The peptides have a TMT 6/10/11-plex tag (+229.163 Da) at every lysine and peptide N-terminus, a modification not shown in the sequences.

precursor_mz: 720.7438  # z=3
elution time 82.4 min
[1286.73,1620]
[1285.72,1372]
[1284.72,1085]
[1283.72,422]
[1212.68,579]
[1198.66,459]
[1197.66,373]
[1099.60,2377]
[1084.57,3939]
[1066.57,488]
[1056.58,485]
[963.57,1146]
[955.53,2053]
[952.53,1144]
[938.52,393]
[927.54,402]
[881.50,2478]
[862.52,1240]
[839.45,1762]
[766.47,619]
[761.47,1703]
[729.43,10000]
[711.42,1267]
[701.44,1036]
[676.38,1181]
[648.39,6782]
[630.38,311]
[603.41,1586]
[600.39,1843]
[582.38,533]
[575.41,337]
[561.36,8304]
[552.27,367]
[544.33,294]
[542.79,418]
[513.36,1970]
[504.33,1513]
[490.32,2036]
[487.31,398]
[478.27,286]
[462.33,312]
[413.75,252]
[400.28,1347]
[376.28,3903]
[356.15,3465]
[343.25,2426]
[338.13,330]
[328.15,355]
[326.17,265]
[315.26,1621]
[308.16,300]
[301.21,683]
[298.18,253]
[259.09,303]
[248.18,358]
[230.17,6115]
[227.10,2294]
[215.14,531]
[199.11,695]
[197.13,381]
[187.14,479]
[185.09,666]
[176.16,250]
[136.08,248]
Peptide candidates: {"AVLSEPEEITTLSGQK": "99%"}
Mods: only the fixed ones; Molecular formula: C89[13C]8H164N20[15N]2O32; Calculated mass: 2159.2091 Da; Precursor mass error: +0.2 ppm; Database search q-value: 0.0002; From protein: Cleavage and polyadenylation specificity factor 73 (Cpsf73, Q9VE51); Location: 372-387; Organism: Drosophila melanogaster; Observed mass: 2159.210 Da; Residues the ladder does not order: P6-E7
Peak labels:
int. IT-CO 187.14
int. IT-H2O 197.13
int. EP-CO 199.11
int. IT 215.14
int. EP 227.10
whole tag 230.17
int. EE 259.09
b1 301.21
int. EPE-H2O 338.13
int. EPE 356.15
y1 376.28
b2 400.28
y2-NH3 487.31
y2 504.33
b3 513.36
y3-NH3 544.33
y3 561.36
b4-H2O 582.38
b4 600.39
y4-H2O 630.38
y4 648.39
a5 701.44
b5-H2O 711.42
b5 729.43
y5 761.47
y6 862.52
a7 927.54
b7 955.53
y7 963.57
a8 1056.58
b8 1084.57
b9 1197.66
b9 isotope 1198.66

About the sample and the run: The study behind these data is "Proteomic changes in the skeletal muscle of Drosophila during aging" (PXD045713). The analysed material came from Drosophila melanogaster. The sample: run type: fraction series; strain: w1118; material: thorax (skeletal muscle), male; mixed conditions: age 1 week and 8 weeks; fraction: 14. Digested with trypsin. Instrument used: Orbitrap Fusion. Fragmentation used: HCD.